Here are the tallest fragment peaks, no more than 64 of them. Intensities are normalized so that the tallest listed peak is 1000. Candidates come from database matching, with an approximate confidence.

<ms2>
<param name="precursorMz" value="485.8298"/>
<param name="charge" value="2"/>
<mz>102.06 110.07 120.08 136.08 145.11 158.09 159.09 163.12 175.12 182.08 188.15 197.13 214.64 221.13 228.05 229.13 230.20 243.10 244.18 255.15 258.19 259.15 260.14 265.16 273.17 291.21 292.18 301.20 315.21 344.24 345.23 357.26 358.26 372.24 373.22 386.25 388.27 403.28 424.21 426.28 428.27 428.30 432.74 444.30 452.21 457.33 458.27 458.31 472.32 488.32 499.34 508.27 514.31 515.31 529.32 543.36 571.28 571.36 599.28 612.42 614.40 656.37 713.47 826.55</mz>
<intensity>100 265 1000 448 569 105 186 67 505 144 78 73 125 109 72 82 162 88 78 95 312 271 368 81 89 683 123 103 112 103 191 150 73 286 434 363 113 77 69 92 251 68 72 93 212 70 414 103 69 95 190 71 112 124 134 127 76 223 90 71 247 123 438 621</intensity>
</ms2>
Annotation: {"y1 +R": 175.12, "y4 +LLA": 472.32, "y5 +A": 543.36, "y6 +A": 614.40, "y7 +V": 713.47, "b1 +(+144.10)-L": 258.19, "b2 +V": 357.26, "b3 +A": 428.30, "b4 +A": 499.34, "b5 +L": 612.42, "y1-NH3": 158.09, "y2-NH3": 229.13, "a1": 230.20, "intact tag": 145.11}
Leading candidate: (+144.10)-LVAALLAR
Estimated probability: 0.99
Mods: an iTRAQ 4-plex tag on the N-terminus
Precursor error: -0.7 ppm
Matched intensity: 25%
Protein: RNA polymerase II-associated protein 1 (Rpap1, Q80TE0)
Protein positions: 1194-1201
Taxon: Mus musculus
Neutral mass: 969.645 Da

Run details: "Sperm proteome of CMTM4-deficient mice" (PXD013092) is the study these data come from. organism=Mus musculus. Sample conditions: material: sperm; itraq mix: Cmtm4 knockout and wild type. Proteins were digested with trypsin. Acquired on Q Exactive.